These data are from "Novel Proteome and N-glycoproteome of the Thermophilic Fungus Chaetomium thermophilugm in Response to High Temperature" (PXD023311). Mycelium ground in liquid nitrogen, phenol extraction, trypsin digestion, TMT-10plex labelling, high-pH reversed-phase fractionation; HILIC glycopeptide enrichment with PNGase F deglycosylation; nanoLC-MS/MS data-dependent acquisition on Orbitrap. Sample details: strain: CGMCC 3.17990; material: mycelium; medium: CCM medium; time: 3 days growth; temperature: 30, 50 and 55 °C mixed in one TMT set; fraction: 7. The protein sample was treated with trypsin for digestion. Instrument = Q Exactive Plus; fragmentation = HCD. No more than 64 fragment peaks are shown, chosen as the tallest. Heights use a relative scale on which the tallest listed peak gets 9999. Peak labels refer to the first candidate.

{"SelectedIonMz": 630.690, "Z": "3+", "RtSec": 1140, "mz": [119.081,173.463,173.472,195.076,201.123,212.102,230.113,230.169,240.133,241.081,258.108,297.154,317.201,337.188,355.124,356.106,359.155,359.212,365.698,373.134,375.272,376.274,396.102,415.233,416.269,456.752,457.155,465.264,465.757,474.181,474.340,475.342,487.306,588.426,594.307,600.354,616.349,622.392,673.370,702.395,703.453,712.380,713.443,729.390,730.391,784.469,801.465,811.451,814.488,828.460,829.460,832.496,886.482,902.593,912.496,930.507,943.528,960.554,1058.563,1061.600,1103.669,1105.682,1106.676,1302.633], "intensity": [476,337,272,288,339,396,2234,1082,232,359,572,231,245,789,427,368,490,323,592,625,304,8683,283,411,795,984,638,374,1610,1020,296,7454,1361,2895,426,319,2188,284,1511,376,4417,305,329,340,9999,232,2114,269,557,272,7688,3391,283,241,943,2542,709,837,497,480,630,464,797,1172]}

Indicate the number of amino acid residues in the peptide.
A total of 14 residues.

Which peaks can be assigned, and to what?
| m/z | ion |
|---|---|
| 376.274 | y1 +K[+229.1629] |
| 475.342 | y2 +V |
| 588.426 | y3 +L |
| 703.453 | y4 +D |
| 832.496 | y5 +E |
| 960.554 | y6 +Q |
| 1061.600 | y7 +T |
| 317.201 | b1 +[+229.1629]-S |
| 416.269 | b2 +V |
| 487.306 | b3 +A |
| 616.349 | b4 +E |
| 673.370 | b5 +G |
| 730.391 | b6 +G |
| 829.460 | b7 +V |
| 930.507 | b8 +T |
| 1058.563 | b9 +Q |
| 1302.633 | b11 +ED |
| 814.488 | y5-H2O |
| 943.528 | y6-NH3 |
| 729.390 | y12-NH3(2+) |
| 712.380 | b6-H2O |
| 811.451 | b7-H2O |
| 912.496 | b8-H2O |
| 702.395 | a6 |
| 801.465 | a7 |
| 201.123 | internal VT |
| 212.102 | internal TQ-H2O |
| 230.113 | internal TQ |
| 258.108 | internal QE |
| 355.124 | internal QED-H2O |
| 359.155 | internal TQE |
| 373.134 | internal QED |
| 474.181 | internal TQED |
| 230.169 | whole tag |

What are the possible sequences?
[+229.1629]-SVAEGGVTQEDLVK[+229.1629]
Chance of being right: 99%
Runners-up: none close

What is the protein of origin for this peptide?
Cytochrome b-c1 complex subunit 2, mitochondrial (CTHT_0007240, G0RYM7, Chaetomium thermophilum), residues 358 to 371.

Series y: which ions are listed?
y1, y2, y3, y4, y5, y6 and y7.